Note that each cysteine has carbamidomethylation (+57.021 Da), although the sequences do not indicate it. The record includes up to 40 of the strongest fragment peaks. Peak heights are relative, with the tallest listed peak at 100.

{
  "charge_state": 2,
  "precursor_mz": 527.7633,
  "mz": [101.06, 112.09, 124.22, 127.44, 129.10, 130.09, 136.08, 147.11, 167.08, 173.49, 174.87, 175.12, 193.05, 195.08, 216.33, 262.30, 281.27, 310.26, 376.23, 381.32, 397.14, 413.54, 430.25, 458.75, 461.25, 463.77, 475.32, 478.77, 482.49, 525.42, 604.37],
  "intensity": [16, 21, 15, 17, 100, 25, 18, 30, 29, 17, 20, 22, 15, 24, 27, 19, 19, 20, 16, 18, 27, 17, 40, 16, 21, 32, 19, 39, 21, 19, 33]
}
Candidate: not identified
Neutral mass: 1053.512 Da

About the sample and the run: Source species: Homo sapiens. Sample conditions: material: cultured cells (cell line). The data come from Q Exactive HF.